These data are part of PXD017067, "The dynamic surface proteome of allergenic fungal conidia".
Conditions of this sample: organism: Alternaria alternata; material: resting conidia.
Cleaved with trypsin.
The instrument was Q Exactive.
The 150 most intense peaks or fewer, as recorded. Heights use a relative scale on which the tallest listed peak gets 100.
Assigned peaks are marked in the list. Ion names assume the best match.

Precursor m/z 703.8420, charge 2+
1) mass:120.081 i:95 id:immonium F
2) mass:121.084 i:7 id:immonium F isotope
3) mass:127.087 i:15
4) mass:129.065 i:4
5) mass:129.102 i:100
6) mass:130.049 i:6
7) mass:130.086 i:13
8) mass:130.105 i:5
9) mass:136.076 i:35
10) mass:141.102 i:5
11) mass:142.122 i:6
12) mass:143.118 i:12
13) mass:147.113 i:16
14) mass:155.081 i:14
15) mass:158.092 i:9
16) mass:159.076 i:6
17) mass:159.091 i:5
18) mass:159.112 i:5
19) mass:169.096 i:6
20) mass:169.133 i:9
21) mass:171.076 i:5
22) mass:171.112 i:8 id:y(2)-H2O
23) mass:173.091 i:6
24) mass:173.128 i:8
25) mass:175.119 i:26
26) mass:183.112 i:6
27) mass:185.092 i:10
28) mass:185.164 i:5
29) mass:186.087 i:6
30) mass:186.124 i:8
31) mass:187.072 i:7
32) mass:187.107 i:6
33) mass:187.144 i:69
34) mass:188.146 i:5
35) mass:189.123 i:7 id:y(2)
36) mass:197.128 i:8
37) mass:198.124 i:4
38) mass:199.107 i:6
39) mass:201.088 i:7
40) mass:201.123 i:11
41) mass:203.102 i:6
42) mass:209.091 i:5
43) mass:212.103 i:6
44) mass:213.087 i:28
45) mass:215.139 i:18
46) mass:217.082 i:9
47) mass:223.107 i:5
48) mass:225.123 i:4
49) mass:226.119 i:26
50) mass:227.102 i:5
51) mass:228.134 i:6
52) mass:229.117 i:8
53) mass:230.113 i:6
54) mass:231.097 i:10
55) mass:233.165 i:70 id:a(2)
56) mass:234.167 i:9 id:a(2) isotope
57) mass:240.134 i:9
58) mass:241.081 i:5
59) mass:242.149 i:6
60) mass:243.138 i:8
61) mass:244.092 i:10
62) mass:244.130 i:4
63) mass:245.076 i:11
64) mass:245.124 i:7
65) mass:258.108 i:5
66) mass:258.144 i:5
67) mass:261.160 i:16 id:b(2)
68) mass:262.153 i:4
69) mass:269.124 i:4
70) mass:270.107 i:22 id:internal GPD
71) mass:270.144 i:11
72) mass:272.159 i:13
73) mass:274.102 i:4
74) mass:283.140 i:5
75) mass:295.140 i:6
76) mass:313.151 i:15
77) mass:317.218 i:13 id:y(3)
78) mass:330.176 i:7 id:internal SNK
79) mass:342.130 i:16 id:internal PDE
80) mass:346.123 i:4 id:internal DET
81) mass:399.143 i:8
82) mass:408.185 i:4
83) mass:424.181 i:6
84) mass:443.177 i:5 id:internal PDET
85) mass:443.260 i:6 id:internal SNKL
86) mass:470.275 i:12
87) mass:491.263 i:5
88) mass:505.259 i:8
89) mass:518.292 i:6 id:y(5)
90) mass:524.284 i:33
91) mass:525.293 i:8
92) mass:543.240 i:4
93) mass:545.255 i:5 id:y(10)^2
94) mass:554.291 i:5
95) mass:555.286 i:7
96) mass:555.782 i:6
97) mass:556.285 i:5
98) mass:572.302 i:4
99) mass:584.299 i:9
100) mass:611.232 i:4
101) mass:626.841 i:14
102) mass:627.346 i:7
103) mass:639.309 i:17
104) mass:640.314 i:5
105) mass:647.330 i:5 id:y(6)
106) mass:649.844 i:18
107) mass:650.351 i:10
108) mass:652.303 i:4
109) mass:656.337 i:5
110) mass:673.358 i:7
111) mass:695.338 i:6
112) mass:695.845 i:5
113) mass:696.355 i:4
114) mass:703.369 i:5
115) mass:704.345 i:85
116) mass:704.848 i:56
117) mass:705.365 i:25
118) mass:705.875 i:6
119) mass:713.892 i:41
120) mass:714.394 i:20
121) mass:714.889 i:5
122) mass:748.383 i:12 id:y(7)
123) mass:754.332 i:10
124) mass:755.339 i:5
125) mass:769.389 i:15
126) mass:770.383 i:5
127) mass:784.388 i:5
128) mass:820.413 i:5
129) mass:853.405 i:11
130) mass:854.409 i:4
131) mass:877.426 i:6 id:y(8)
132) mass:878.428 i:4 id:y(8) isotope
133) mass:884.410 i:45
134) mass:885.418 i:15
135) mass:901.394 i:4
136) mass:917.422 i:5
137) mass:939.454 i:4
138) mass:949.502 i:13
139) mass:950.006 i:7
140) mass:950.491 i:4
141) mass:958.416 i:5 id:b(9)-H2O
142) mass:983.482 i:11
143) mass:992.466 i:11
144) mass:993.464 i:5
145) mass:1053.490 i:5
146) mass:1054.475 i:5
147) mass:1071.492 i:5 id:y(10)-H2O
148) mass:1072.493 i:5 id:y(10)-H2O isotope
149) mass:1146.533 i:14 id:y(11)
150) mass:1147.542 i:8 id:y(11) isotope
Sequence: LFGPDETESNKLG (near certain, 98%)
Calculated monoisotopic mass: 1405.6725 Da
Matched intensity: 20%
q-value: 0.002
Observed mass: 1405.669 Da
Specificity: one end was not made by the enzyme